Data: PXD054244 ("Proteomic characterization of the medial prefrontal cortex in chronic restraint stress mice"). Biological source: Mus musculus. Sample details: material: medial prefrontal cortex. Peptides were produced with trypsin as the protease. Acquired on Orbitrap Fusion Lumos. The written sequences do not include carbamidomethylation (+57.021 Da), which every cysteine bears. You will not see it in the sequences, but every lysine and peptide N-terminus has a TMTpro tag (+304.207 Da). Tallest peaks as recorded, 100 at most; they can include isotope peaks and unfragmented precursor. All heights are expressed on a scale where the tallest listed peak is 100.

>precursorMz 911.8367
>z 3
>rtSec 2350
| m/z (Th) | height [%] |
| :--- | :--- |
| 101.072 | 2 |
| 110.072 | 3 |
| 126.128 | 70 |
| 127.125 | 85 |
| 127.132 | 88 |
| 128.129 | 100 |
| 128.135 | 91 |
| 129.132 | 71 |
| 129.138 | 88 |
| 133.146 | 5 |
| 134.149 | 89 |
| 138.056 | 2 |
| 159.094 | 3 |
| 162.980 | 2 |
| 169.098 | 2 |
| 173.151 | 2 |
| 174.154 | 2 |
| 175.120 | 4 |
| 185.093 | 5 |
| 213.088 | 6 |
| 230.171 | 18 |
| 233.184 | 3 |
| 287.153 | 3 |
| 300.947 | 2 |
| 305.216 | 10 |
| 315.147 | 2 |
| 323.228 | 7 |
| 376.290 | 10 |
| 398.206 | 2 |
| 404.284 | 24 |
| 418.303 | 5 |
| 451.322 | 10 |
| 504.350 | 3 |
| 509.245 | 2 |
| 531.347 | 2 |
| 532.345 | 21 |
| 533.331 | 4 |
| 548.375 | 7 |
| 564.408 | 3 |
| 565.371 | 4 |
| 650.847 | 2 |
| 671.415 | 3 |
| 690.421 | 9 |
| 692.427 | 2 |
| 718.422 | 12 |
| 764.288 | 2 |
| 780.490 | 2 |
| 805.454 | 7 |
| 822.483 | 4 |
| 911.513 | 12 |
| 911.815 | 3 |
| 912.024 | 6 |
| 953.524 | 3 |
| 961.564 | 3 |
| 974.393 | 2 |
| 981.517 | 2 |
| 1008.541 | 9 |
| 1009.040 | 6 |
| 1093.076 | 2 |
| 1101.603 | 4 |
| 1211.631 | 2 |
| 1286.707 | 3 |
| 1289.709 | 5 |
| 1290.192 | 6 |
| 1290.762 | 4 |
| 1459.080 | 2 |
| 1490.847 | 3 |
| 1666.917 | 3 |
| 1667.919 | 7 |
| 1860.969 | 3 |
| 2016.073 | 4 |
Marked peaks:
  451.322 y1
  548.375 y2
  805.454 y4
  961.564 y5
  2016.073 y15
  1008.541 y15^2+
  404.284 b1
  532.345 b2
  718.422 b3
  531.347 y2-17
  1093.076 y16-17^2+
  376.290 a1
  504.350 a2
  690.421 a3
  169.098 int. PA
  287.153 int. QW-28
  315.147 int. QW
  398.206 int. PATQ
  101.072 immonium Q
  159.094 immonium W
  305.216 cleaved tag
  126.128 reporter
  127.125 reporter
  127.132 reporter
  128.129 reporter
  128.135 reporter
  129.132 reporter
  129.138 reporter
  133.146 reporter
  134.149 reporter
  1009.040 y15^2+ 13C
Peptide call: VQWPATQQGMLVERPCPK
Confidence: strong, 90%
Lower-ranked matches: none
PTMs: only the fixed ones
Molecular formula: C109[13C]14H199N29[15N]4O32S2
Calculated monoisotopic mass: 2732.4751 Da
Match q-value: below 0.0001
Neutral mass: 2732.488 Da